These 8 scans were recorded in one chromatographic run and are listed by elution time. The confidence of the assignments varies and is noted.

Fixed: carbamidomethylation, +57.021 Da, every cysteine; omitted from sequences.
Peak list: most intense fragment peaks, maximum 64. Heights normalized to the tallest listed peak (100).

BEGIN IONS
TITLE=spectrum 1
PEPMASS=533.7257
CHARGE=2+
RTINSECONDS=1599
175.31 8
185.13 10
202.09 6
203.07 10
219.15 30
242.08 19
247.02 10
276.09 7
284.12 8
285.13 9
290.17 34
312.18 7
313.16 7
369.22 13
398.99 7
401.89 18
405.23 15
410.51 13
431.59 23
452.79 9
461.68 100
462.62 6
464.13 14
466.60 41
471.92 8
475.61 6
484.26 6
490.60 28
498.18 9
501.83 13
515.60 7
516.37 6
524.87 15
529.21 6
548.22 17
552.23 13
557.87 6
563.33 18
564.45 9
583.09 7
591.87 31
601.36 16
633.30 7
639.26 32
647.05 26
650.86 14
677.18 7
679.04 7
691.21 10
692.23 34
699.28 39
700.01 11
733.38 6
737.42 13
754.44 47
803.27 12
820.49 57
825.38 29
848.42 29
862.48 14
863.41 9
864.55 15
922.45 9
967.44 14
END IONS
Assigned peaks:
  290.17 y2
  405.23 y3
  552.23 y4
  639.26 y5
  754.44 y6
  825.38 y7
  922.45 y8
  461.68 y8 2+
  242.08 b3
  313.16 b4
  285.13 a4
  524.87 prec-H2O 2+
Suggested sequence: SGPADSFN(+0.98)DR
Est. probability: 98%
Not ruled out: none close
Mass error: +0.5 ppm

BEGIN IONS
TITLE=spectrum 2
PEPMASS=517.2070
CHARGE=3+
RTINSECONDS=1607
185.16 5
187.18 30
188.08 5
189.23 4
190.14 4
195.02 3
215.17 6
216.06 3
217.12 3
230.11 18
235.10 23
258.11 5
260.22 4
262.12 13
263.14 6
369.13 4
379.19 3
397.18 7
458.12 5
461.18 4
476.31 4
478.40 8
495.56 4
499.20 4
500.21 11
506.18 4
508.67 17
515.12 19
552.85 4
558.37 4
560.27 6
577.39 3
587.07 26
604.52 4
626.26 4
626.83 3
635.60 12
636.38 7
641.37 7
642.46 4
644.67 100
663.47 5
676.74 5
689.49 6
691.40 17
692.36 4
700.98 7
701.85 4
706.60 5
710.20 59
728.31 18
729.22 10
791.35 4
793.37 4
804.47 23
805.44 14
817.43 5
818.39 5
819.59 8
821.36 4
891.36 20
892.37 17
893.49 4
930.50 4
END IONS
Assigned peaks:
  262.12 y2
  478.40 y4
  641.37 y5
  728.31 y6
  891.36 y7
  515.12 y8 2+
  558.37 y9 2+
  587.07 y10 2+
  710.20 y12 2+
  461.18 y4-NH3
  235.10 a2
  644.67 b11 2+ or y11 2+
  642.46 y5 isotope
  729.22 y6 isotope
Suggested sequence: MMN(+0.98)GSHYSYSESR
Est. probability: 90%
Not ruled out: none close
Mass error: +1.2 ppm

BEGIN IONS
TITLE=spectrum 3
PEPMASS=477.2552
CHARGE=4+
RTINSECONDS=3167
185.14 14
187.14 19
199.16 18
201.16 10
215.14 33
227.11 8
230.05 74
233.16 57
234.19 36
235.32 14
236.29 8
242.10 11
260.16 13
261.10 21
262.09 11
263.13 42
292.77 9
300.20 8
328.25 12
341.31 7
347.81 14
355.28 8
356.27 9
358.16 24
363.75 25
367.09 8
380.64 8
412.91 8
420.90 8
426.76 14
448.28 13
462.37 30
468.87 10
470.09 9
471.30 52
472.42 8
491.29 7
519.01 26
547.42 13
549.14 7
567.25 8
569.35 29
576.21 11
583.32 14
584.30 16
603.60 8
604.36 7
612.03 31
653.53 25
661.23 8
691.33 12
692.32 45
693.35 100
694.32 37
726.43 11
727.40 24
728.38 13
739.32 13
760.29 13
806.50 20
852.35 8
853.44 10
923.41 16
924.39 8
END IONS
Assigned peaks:
  341.31 y7 2+
  853.44 y9
  661.23 y14 2+
  242.10 b2
  583.32 b5
  727.40 b7
  420.90 b8 2+
  576.21 b11 2+
  612.03 b12 2+
  728.38 b7 isotope
Suggested sequence: IQHGFSGIPITATGTMGSK with an M+3 precursor
Est. probability: 90%
Not ruled out: none close

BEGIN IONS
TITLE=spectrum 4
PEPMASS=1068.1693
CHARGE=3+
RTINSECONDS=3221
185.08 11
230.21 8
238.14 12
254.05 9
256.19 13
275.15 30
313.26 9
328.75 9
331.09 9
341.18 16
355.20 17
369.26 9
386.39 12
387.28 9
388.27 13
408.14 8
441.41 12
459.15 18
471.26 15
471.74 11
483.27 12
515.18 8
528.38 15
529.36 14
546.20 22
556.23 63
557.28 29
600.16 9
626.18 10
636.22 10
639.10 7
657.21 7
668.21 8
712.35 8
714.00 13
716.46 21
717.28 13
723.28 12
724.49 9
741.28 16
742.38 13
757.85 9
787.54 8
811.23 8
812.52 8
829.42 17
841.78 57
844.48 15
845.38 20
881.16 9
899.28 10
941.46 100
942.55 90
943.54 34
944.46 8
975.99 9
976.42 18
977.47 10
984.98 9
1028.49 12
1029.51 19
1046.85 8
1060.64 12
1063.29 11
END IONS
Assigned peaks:
  275.15 y3
  388.27 y4
  556.23 y6
  716.46 y7
  787.54 y8
  941.46 y10
  471.26 y10 2+
  1028.49 y11
  515.18 y11 2+
  657.21 y16 2+
  714.00 y17 2+
  841.78 y20 2+
  331.09 b4
  459.15 b5
  546.20 b6
  829.42 b9
  712.35 b8-H2O
  811.23 b9-H2O
  844.48 y9 or b19-H2O 2+
  557.28 y6 isotope
Suggested sequence: SAATQSPSVSSSSSGAEPSALGGGGGSPGACPALGAK
Est. probability: 90%
Not ruled out: none close
Mass error: +0.5 ppm; Termini: one end was not made by the enzyme

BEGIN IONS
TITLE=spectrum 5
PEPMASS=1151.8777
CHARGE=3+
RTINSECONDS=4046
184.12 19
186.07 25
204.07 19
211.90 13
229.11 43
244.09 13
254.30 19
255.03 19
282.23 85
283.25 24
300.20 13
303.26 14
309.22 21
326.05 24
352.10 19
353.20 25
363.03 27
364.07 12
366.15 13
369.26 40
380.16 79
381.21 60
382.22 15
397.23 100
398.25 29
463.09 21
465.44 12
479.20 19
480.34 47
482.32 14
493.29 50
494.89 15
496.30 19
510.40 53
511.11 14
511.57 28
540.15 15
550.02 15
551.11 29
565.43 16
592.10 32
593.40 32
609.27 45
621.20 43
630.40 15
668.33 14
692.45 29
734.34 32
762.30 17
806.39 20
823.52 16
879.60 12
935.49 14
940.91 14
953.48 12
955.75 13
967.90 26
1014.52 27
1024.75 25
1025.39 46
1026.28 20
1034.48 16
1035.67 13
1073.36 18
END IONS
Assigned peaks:
  303.26 y2
  463.09 y3
  621.20 y5
  734.34 y6
  1034.48 y9
  1025.39 y18 2+
  229.11 b2
  326.05 b3
  397.23 b4
  510.40 b5
  609.27 b6
  309.22 b3-NH3
  380.16 b4-NH3
  967.90 y17 2+ or b18 2+
  398.25 b4 isotope
  1035.67 y9 isotope
Suggested sequence: NNPAIVVIGNN(+0.98)GQINYDHQNDGATQALASCQR
Est. probability: 35%
Not ruled out: NNPAIVVIGNNGQIN(+0.98)YDHQNDGATQALASCQR [35%]; NNPAIVVIGN(+0.98)NGQINYDHQNDGATQALASCQR [10%]; NNPAIVVIGNNGQINYDHQN(+0.98)DGATQALASCQR [5%]
Positional isomers that this scan does not fully resolve.

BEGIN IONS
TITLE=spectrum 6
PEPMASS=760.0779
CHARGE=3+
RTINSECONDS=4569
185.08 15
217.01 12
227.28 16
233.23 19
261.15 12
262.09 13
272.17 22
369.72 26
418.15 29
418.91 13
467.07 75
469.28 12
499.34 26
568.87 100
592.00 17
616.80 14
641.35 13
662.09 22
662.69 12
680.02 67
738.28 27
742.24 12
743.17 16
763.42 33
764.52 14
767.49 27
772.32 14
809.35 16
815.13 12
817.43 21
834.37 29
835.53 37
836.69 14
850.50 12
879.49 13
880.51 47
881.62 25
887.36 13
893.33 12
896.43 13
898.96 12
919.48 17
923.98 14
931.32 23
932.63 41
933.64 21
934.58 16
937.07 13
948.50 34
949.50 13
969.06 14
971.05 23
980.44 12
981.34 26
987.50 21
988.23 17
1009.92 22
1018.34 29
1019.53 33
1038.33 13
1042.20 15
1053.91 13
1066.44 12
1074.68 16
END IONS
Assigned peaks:
  272.17 y2
  499.34 y4
  763.42 y6
  834.37 y7
  948.50 y8
  592.00 y10 2+
  767.49 b7
  880.51 b8
  817.43 y7-NH3
  764.52 y6 isotope
  881.62 b8 isotope
  949.50 y8 isotope
Suggested sequence: LSRPSLLITDSFNATYVQPR
Est. probability: 99%
Not ruled out: none close
Mass error: +0.1 ppm; Termini: one end was not made by the enzyme

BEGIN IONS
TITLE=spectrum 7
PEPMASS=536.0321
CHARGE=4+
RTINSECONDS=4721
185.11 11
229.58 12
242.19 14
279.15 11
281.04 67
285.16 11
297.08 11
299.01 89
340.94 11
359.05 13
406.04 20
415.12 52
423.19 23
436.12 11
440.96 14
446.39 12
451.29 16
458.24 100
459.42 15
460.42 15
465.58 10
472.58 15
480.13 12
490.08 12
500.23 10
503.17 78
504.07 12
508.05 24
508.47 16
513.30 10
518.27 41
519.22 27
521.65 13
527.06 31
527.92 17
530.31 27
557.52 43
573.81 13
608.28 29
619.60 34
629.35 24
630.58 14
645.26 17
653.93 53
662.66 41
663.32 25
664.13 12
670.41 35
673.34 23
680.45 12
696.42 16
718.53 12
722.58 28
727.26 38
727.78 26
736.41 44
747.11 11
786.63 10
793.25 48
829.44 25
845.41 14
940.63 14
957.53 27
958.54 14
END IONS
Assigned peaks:
  458.24 y3
  557.52 y4
  670.41 y5
  619.60 b11 2+
  662.66 b12 2+
  736.41 b13 2+
  653.93 b12-H2O 2+
  242.19 a2
  793.25 b14 2+ or y13 2+
  459.42 y3 isotope
Suggested sequence: LRN(+0.98)GNLHISACSFLVPWR
Est. probability: 30%
Not ruled out: LRNGN(+0.98)LHISACSFLVPWR [5%]
Positional isomers that this scan does not fully resolve.

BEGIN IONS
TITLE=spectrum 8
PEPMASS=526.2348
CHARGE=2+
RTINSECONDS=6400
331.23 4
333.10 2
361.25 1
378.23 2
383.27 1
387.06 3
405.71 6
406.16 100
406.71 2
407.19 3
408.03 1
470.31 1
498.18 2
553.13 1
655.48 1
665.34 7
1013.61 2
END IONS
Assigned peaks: nothing assigned
Suggested sequence: no reliable match

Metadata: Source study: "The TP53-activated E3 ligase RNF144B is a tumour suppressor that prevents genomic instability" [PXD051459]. Sample: Mus musculus. The protease used was trypsin. The mass spectrometer used was Orbitrap Eclipse, with HCD as the fragmentation method. Fragment m/z values are accurate only to about 0.5.